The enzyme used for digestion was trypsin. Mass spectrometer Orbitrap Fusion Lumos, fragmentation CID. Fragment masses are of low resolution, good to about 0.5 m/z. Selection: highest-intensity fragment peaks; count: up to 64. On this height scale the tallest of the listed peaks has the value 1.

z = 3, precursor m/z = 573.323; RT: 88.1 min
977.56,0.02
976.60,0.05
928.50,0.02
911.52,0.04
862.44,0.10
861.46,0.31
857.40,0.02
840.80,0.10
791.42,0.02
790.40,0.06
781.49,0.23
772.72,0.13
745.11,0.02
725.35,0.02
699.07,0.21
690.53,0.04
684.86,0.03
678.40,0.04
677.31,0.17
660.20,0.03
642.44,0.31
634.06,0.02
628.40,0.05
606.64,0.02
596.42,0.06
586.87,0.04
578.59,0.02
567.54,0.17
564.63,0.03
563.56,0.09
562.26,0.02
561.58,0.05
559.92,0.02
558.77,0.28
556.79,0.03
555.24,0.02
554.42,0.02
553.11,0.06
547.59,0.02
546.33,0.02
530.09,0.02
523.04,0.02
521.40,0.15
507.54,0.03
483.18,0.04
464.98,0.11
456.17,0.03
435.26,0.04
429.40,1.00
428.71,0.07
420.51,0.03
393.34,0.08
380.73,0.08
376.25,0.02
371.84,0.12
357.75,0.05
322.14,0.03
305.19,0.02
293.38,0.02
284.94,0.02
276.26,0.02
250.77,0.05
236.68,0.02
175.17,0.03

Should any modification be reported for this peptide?
Yep: a TMT 6/10/11-plex tag on the N-terminus.

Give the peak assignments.
* 175.17 = y1
* 322.14 = y2
* 435.26 = y3
* 677.31 = y5
* 790.40 = y6
* 861.46 = y7
* 976.60 = y8
* 250.77 = b2++
* 371.84 = b4++
* 857.40 = b5
* 429.40 = b5++
* 928.50 = b6
* 464.98 = b6++
* 521.40 = b7++
* 642.44 = b9++
* 699.07 = b10++
* 772.72 = b11++
* 305.19 = y2-NH3
* 596.42 = b3-NH3
* 725.35 = b4-NH3
* 567.54 = prec-H2O+++
* 678.40 = y5 isotope
* 791.42 = y6 isotope
* 862.44 = y7 isotope
* 977.56 = y8 isotope

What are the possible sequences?
* (+229.16)-RNIEDALNQLFR, probability 99%

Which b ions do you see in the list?
b2, b4, b5, b6, b7, b9, b10 and b11.